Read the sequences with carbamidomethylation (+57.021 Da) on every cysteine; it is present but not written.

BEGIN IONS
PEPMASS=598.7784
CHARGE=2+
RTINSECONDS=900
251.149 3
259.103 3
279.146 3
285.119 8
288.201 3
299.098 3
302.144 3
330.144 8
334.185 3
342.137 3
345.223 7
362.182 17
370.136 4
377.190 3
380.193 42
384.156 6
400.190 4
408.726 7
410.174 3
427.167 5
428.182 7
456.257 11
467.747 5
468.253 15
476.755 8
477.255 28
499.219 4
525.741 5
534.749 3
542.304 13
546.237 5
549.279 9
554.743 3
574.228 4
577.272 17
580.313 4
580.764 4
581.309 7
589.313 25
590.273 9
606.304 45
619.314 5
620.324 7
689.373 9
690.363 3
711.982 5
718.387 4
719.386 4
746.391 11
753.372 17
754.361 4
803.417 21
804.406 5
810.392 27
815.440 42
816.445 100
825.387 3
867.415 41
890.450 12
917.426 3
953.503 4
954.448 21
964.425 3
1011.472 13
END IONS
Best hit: AGNSGGFGGM[Oxidation]GLR [99%]
Theoretical neutral mass: 1195.5404 Da
Explained intensity: 37%
Bond coverage: 9 of 12
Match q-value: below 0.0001
Protein: FHA domain/TonB domain protein (MXAN_4867, Q1D2U8)
Position in protein: 474-486
Taxon: Myxococcus xanthus
Order taken from the database: A1-G2, G9-M10, L12-R13
Fragment matches:
int(GNS) 259.103
y2 288.201
a4 302.144
b4 330.144
y3 345.223
b5-NH3 370.136
y7(2+) 377.190
y11-H2O(2+) 525.741
y11(2+) 534.749
y6-CH4SO 542.304
y5 549.279
y12-NH3(2+) 554.743
b7-NH3 574.228
y6 606.304
y7-CH4SO 689.373
y8-CH4SO 746.391
y7 753.372
y9-CH4SO 803.417
y8 810.392
y9 867.415
y10-CH4SO 890.450
y10 954.448

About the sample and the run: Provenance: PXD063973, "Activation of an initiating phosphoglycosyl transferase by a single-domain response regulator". The sample is from Myxococcus xanthus DK 1622. Conditions of this sample: strain: DK1622 background; material: cells. Digestion enzyme: trypsin. Instrument = Orbitrap Exploris 480; fragmentation = HCD.